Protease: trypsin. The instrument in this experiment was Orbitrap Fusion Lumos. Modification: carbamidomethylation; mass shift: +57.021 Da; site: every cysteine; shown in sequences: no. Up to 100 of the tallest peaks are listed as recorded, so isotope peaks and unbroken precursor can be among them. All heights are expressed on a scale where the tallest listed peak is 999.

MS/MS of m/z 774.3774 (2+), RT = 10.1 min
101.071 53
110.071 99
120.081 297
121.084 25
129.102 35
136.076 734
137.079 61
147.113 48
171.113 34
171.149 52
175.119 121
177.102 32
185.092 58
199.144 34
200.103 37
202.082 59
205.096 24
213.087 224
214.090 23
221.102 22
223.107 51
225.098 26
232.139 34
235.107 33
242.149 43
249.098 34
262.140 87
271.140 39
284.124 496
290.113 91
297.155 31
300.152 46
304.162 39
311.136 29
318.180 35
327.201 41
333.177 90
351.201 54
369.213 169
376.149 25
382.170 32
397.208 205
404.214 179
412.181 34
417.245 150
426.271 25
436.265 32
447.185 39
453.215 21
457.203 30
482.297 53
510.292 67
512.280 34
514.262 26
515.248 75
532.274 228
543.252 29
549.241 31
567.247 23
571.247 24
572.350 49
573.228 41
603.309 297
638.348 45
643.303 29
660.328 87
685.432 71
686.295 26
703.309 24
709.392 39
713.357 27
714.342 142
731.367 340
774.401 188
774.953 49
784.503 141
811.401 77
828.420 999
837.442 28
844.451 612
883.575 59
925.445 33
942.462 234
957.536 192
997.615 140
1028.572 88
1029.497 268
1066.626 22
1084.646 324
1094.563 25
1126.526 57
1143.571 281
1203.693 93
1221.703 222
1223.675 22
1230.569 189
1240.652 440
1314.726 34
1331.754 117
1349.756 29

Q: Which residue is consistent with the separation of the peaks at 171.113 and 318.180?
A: Taking the difference yields 147.067, in agreement with phenylalanine (F), residue mass 147.068.

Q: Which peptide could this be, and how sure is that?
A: LGFSNSNPAQDLER
Confidence in the match: high, 99%

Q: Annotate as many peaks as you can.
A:
ion	m/z
Imm-Q	101.071
Imm-F	120.081
Imm-F M+1	121.084
b2	171.113
y1	175.119
internal-PAQ	297.155
y2	304.162
b3	318.180
internal-PAQD	412.181
y3	417.245
y4-H2O	514.262
y9^2+	515.248
y4	532.274
y5-NH3	643.303
y5	660.328
b7-NH3	703.309
y6-H2O	713.357
y6-NH3	714.342
y6	731.367
y7-NH3	811.401
y7	828.420
y8-NH3	925.445
y8	942.462
y9	1029.497
y11	1230.569

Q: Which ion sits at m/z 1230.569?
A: The m/z 1230.569 peak is y11, meaning the last 11 residues (SNSNPAQDLER), charge 1+.

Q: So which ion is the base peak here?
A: m/z 828.420 is labelled y7, which refers to the last 7 residues (PAQDLER), charge 1+.

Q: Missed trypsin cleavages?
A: Zero missed sites.

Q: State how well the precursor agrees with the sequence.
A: +1.7 ppm, based on a calculated m/z of 774.3761.